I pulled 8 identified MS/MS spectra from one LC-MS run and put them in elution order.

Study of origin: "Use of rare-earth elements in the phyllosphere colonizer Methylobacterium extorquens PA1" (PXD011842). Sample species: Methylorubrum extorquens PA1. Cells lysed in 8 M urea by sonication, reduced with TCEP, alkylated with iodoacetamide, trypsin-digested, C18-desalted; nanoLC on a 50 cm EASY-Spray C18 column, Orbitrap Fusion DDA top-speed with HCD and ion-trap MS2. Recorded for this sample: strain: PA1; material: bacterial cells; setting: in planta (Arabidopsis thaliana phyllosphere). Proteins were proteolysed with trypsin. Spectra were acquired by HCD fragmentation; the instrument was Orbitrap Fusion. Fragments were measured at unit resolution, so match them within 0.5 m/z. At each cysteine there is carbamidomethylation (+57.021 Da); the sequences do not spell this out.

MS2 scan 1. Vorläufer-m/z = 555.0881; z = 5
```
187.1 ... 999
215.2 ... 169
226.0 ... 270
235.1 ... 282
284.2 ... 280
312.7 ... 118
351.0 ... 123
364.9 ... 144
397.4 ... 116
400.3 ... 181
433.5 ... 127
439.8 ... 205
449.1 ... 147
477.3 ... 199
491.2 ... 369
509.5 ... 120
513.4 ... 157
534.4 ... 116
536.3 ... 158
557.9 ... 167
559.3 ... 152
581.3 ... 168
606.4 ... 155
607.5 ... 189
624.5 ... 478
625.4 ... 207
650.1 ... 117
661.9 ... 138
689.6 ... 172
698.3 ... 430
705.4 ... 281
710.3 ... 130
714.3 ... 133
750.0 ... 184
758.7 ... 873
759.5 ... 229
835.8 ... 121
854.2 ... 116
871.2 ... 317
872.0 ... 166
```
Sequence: TLPHQGAPGTAPQPPHVQPHVPAGDHK, 0.90
Fragment matches:
```
187.1 ... 999 = a2
215.2 ... 169 = b2
226.0 ... 270 = ?
235.1 ... 282 = ?
284.2 ... 280 = y2
312.7 ... 118 = ?
351.0 ... 123 = ?
364.9 ... 144 = ?
397.4 ... 116 = ?
400.3 ... 181 = ?
433.5 ... 127 = ?
439.8 ... 205 = ?
449.1 ... 147 = b4
477.3 ... 199 = ?
491.2 ... 369 = ?
509.5 ... 120 = ?
513.4 ... 157 = ?
534.4 ... 116 = ?
536.3 ... 158 = ?
557.9 ... 167 = ?
559.3 ... 152 = b5-H2O
581.3 ... 168 = y16+++
606.4 ... 155 = ?
607.5 ... 189 = ?
624.5 ... 478 = y6
625.4 ... 207 = y6 M+1
650.1 ... 117 = ?
661.9 ... 138 = ?
689.6 ... 172 = ?
698.3 ... 430 = ?
705.4 ... 281 = b7
710.3 ... 130 = y13++
714.3 ... 133 = ?
750.0 ... 184 = ?
758.7 ... 873 = y14++
759.5 ... 229 = ?
835.8 ... 121 = ?
854.2 ... 116 = ?
871.2 ... 317 = y16++
872.0 ... 166 = ?
```

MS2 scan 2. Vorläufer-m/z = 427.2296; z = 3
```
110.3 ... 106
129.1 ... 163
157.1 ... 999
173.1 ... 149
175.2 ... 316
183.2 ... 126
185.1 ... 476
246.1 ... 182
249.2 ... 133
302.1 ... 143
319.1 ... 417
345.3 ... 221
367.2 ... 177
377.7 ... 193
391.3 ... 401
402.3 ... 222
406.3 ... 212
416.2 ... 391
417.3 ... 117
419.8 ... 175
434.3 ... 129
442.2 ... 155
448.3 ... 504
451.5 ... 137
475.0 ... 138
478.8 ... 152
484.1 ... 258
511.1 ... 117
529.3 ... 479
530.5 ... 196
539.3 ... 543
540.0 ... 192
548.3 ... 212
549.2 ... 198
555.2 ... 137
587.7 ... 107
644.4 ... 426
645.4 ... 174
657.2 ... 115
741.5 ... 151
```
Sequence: ALEAGGHDLAVAR, 0.99
Fragment matches:
```
110.3 ... 106 = ?
129.1 ... 163 = ?
157.1 ... 999 = a2 or y1-H2O
173.1 ... 149 = y3++
175.2 ... 316 = y1
183.2 ... 126 = ?
185.1 ... 476 = b2
246.1 ... 182 = y2
249.2 ... 133 = ?
302.1 ... 143 = ?
319.1 ... 417 = b7++
345.3 ... 221 = y3
367.2 ... 177 = b4-H2O or b8-H2O++
377.7 ... 193 = ?
391.3 ... 401 = y7++
402.3 ... 222 = ?
406.3 ... 212 = ?
416.2 ... 391 = y4
417.3 ... 117 = y4 M+1
419.8 ... 175 = y8++
434.3 ... 129 = ?
442.2 ... 155 = b5
448.3 ... 504 = y9++
451.5 ... 137 = ?
475.0 ... 138 = ?
478.8 ... 152 = ?
484.1 ... 258 = ?
511.1 ... 117 = ?
529.3 ... 479 = y5
530.5 ... 196 = ?
539.3 ... 543 = ?
540.0 ... 192 = ?
548.3 ... 212 = y11++
549.2 ... 198 = ?
555.2 ... 137 = ?
587.7 ... 107 = ?
644.4 ... 426 = y6
645.4 ... 174 = y6 M+1
657.2 ... 115 = ?
741.5 ... 151 = ?
```

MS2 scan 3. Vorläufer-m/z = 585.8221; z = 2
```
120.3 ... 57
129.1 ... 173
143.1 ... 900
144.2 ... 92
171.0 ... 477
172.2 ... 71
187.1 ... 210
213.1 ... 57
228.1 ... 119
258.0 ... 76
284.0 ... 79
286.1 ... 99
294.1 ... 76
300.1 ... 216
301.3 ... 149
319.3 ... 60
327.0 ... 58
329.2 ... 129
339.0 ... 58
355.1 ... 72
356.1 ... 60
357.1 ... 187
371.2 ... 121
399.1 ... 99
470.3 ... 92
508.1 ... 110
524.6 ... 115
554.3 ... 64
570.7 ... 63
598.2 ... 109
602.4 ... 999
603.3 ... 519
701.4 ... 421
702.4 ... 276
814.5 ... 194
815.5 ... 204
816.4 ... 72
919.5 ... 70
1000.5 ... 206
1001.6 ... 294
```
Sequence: AVGEIVPADATK, 0.99
Fragment matches:
```
120.3 ... 57 = ?
129.1 ... 173 = y1-H2O
143.1 ... 900 = a2
144.2 ... 92 = ?
171.0 ... 477 = b2
172.2 ... 71 = ?
187.1 ... 210 = ?
213.1 ... 57 = ?
228.1 ... 119 = b3
258.0 ... 76 = ?
284.0 ... 79 = ?
286.1 ... 99 = ?
294.1 ... 76 = ?
300.1 ... 216 = ?
301.3 ... 149 = ?
319.3 ... 60 = y3
327.0 ... 58 = ?
329.2 ... 129 = a4
339.0 ... 58 = b4-H2O
355.1 ... 72 = ?
356.1 ... 60 = ?
357.1 ... 187 = b4
371.2 ... 121 = ?
399.1 ... 99 = ?
470.3 ... 92 = b5
508.1 ... 110 = ?
524.6 ... 115 = ?
554.3 ... 64 = ?
570.7 ... 63 = ?
598.2 ... 109 = ?
602.4 ... 999 = y6
603.3 ... 519 = y6 M+1
701.4 ... 421 = y7
702.4 ... 276 = ?
814.5 ... 194 = y8
815.5 ... 204 = ?
816.4 ... 72 = ?
919.5 ... 70 = ?
1000.5 ... 206 = y10
1001.6 ... 294 = ?
```

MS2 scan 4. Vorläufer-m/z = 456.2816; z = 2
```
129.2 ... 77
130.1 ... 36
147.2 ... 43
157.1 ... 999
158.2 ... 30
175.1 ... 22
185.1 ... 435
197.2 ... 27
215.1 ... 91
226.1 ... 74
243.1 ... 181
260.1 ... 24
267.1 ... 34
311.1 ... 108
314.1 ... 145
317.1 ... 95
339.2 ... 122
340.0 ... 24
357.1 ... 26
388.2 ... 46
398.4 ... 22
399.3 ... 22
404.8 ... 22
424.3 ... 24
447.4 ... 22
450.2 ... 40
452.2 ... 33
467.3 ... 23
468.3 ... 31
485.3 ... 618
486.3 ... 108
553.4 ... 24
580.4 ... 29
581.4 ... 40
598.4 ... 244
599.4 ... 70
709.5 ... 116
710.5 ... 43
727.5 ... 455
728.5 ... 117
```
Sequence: ALELPAGIK, 0.99
Fragment matches:
```
129.2 ... 77 = y1-H2O
130.1 ... 36 = ?
147.2 ... 43 = y1
157.1 ... 999 = a2
158.2 ... 30 = ?
175.1 ... 22 = ?
185.1 ... 435 = b2
197.2 ... 27 = ?
215.1 ... 91 = ?
226.1 ... 74 = ?
243.1 ... 181 = y2-NH3 or y5++
260.1 ... 24 = y2
267.1 ... 34 = ?
311.1 ... 108 = ?
314.1 ... 145 = b3
317.1 ... 95 = y3
339.2 ... 122 = ?
340.0 ... 24 = ?
357.1 ... 26 = ?
388.2 ... 46 = y4
398.4 ... 22 = ?
399.3 ... 22 = a4
404.8 ... 22 = ?
424.3 ... 24 = ?
447.4 ... 22 = p-H2O++
450.2 ... 40 = ?
452.2 ... 33 = ?
467.3 ... 23 = y5-H2O
468.3 ... 31 = y5-NH3
485.3 ... 618 = y5
486.3 ... 108 = y5 M+1
553.4 ... 24 = ?
580.4 ... 29 = y6-H2O
581.4 ... 40 = y6-NH3
598.4 ... 244 = y6
599.4 ... 70 = y6 M+1
709.5 ... 116 = y7-H2O
710.5 ... 43 = ?
727.5 ... 455 = y7
728.5 ... 117 = y7 M+1
```

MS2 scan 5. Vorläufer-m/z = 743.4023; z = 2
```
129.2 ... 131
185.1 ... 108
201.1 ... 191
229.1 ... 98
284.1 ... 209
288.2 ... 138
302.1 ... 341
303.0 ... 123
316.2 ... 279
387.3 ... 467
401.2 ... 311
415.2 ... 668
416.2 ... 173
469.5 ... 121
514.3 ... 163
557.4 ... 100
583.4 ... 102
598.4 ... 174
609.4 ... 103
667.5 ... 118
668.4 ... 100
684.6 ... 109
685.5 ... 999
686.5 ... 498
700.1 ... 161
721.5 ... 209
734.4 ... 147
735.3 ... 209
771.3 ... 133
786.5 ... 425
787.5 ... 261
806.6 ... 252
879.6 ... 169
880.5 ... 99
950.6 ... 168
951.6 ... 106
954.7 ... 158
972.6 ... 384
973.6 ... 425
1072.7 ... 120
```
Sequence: VSDIVWTPPATATK, 0.90
Fragment matches:
```
129.2 ... 131 = y1-H2O
185.1 ... 108 = ?
201.1 ... 191 = ?
229.1 ... 98 = ?
284.1 ... 209 = b3-H2O
288.2 ... 138 = ?
302.1 ... 341 = b3
303.0 ... 123 = ?
316.2 ... 279 = ?
387.3 ... 467 = a4
401.2 ... 311 = ?
415.2 ... 668 = b4
416.2 ... 173 = b4 M+1
469.5 ... 121 = ?
514.3 ... 163 = b5
557.4 ... 100 = ?
583.4 ... 102 = ?
598.4 ... 174 = ?
609.4 ... 103 = ?
667.5 ... 118 = y7-H2O
668.4 ... 100 = ?
684.6 ... 109 = ?
685.5 ... 999 = y7
686.5 ... 498 = y7 M+1
700.1 ... 161 = ?
721.5 ... 209 = ?
734.4 ... 147 = p-H2O++
735.3 ... 209 = ?
771.3 ... 133 = ?
786.5 ... 425 = y8
787.5 ... 261 = y8 M+1
806.6 ... 252 = ?
879.6 ... 169 = ?
880.5 ... 99 = ?
950.6 ... 168 = ?
951.6 ... 106 = ?
954.7 ... 158 = ?
972.6 ... 384 = y9
973.6 ... 425 = ?
1072.7 ... 120 = ?
```

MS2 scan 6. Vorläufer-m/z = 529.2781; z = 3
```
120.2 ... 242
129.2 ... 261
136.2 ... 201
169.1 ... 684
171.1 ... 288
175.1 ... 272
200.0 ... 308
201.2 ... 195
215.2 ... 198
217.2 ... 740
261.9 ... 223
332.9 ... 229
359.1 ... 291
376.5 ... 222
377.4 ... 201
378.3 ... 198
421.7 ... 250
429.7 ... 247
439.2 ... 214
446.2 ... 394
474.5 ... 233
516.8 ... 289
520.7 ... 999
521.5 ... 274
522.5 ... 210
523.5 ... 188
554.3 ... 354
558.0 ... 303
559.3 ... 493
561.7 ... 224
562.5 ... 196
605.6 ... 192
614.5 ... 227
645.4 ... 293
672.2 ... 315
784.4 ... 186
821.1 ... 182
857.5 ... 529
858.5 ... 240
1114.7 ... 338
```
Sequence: LMNLGTVTMAHLER, 0.90
Fragment matches:
```
120.2 ... 242 = ?
129.2 ... 261 = ?
136.2 ... 201 = ?
169.1 ... 684 = ?
171.1 ... 288 = ?
175.1 ... 272 = y1
200.0 ... 308 = ?
201.2 ... 195 = ?
215.2 ... 198 = ?
217.2 ... 740 = a2
261.9 ... 223 = ?
332.9 ... 229 = ?
359.1 ... 291 = b3
376.5 ... 222 = ?
377.4 ... 201 = ?
378.3 ... 198 = ?
421.7 ... 250 = ?
429.7 ... 247 = ?
439.2 ... 214 = ?
446.2 ... 394 = ?
474.5 ... 233 = ?
516.8 ... 289 = b10++
520.7 ... 999 = ?
521.5 ... 274 = ?
522.5 ... 210 = ?
523.5 ... 188 = ?
554.3 ... 354 = y4
558.0 ... 303 = y10++
559.3 ... 493 = ?
561.7 ... 224 = ?
562.5 ... 196 = ?
605.6 ... 192 = ?
614.5 ... 227 = y11++
645.4 ... 293 = ?
672.2 ... 315 = ?
784.4 ... 186 = ?
821.1 ... 182 = ?
857.5 ... 529 = y7
858.5 ... 240 = y7 M+1
1114.7 ... 338 = y10
```

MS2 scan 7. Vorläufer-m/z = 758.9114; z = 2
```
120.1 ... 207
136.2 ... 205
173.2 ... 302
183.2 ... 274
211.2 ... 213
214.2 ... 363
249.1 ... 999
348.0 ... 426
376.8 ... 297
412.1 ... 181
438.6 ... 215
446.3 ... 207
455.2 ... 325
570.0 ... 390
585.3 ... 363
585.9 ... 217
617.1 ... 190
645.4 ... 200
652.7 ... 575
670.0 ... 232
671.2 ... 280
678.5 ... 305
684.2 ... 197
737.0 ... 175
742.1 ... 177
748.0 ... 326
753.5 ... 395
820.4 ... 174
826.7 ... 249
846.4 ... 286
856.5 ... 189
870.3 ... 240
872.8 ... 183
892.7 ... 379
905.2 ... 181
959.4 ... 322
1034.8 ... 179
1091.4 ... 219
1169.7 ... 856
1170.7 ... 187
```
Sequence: TM[Oxidation]VPLIGLTQAGSGR, 0.90
Fragment matches:
```
120.1 ... 207 = ?
136.2 ... 205 = ?
173.2 ... 302 = ?
183.2 ... 274 = ?
211.2 ... 213 = ?
214.2 ... 363 = y2-H2O
249.1 ... 999 = b2
348.0 ... 426 = b3
376.8 ... 297 = ?
412.1 ... 181 = ?
438.6 ... 215 = ?
446.3 ... 207 = ?
455.2 ... 325 = ?
570.0 ... 390 = ?
585.3 ... 363 = y12++
585.9 ... 217 = ?
617.1 ... 190 = ?
645.4 ... 200 = ?
652.7 ... 575 = ?
670.0 ... 232 = ?
671.2 ... 280 = b6
678.5 ... 305 = ?
684.2 ... 197 = ?
737.0 ... 175 = ?
742.1 ... 177 = ?
748.0 ... 326 = ?
753.5 ... 395 = ?
820.4 ... 174 = ?
826.7 ... 249 = ?
846.4 ... 286 = y9
856.5 ... 189 = ?
870.3 ... 240 = ?
872.8 ... 183 = ?
892.7 ... 379 = ?
905.2 ... 181 = ?
959.4 ... 322 = y10
1034.8 ... 179 = ?
1091.4 ... 219 = ?
1169.7 ... 856 = y12
1170.7 ... 187 = y12 M+1
```

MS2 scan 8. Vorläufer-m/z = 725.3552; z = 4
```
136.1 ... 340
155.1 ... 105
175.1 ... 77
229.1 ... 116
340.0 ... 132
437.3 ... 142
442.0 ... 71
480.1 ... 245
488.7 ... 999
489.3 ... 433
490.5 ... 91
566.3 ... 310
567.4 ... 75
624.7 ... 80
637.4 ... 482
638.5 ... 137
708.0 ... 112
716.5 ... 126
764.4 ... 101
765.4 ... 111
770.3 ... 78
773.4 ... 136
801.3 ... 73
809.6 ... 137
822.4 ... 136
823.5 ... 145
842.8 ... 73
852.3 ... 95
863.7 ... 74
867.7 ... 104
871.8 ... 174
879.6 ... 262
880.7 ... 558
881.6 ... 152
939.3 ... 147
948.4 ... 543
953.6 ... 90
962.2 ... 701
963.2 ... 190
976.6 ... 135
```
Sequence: VFGHGTAGLFGYSHLTGGYPGGQAEYVR, 0.99
Fragment matches:
```
136.1 ... 340 = immonium Y
155.1 ... 105 = ?
175.1 ... 77 = y1
229.1 ... 116 = b2-H2O
340.0 ... 132 = ?
437.3 ... 142 = y3
442.0 ... 71 = ?
480.1 ... 245 = ?
488.7 ... 999 = y9++
489.3 ... 433 = ?
490.5 ... 91 = ?
566.3 ... 310 = y4
567.4 ... 75 = y4 M+1
624.7 ... 80 = ?
637.4 ... 482 = y5
638.5 ... 137 = y5 M+1
708.0 ... 112 = ?
716.5 ... 126 = b14++
764.4 ... 101 = ?
765.4 ... 111 = y6
770.3 ... 78 = ?
773.4 ... 136 = ?
801.3 ... 73 = y23+++
809.6 ... 137 = ?
822.4 ... 136 = y7
823.5 ... 145 = b16++
842.8 ... 73 = ?
852.3 ... 95 = b17++
863.7 ... 74 = ?
867.7 ... 104 = ?
871.8 ... 174 = ?
879.6 ... 262 = y8
880.7 ... 558 = b18++
881.6 ... 152 = ?
939.3 ... 147 = ?
948.4 ... 543 = ?
953.6 ... 90 = ?
962.2 ... 701 = b19++
963.2 ... 190 = ?
976.6 ... 135 = y9
```